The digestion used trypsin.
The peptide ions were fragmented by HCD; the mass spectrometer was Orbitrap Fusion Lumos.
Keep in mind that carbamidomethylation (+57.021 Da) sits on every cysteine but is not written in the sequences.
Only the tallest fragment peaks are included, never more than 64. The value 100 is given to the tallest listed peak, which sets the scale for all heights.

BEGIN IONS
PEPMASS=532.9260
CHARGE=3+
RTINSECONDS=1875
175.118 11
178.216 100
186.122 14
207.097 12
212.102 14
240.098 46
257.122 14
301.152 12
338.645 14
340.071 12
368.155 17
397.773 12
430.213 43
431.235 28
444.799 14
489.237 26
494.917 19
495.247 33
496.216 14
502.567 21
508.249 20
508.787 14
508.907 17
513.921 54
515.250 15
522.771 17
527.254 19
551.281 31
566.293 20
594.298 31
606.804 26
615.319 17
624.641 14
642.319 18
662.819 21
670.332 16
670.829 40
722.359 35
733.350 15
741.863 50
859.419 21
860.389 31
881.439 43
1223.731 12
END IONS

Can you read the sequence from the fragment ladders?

Given a precursor m/z of 532.9260 and a charge of 3+, the neutral mass equals 1595.756 Da.

We read the y series from the C-terminus, starting from water plus a proton (19.018):
y1 175.118: +156.100 = R
y3 431.235: +256.117 = maybe Q + Q
y4 594.298: +163.063 = Y
y5 722.359: +128.061 = Q
y6 859.419: +137.060 = H
MH+ minus the last y ion: 737.34 = a gap, left open

Start at 1.007 (a proton) and follow the b series from the N-terminus:
b ion 240.098: +239.091 = a gap, left open
b ion 368.155: +128.057 = Q
b ion 496.216: +128.061 = Q

b 496.216 plus y 859.419 differs from the neutral mass plus two protons by 242.14 = a gap that fits E + L/I, or K + N (order open)

The steps fix {239.091}QQ{242.14}HQY{256.117}R, where a mass stands for residues that they leave open.

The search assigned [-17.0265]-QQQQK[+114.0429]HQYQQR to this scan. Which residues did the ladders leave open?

The gap of 239.091 is [-17.0265]-QQ, calculated 239.091.
The gap of 242.14 is K[+114.0429], calculated 242.138.
The gap of 256.117 is QQ, calculated 256.117.
The whole peptide comes to 1595.755 Da, against 1595.756 measured.

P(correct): 0.99
Ion assignments:
m/z 175.118: y1
m/z 431.235: y3
m/z 594.298: y4
m/z 722.359: y5
m/z 859.419: y6
m/z 430.213: y6^2
m/z 551.281: y7^2
m/z 615.319: y8^2
m/z 240.098: b2
m/z 368.155: b3
m/z 496.216: b4
m/z 606.804: y8-NH3^2
m/z 670.829: y9-NH3^2
m/z 212.102: a2
m/z 527.254: parent-NH3^3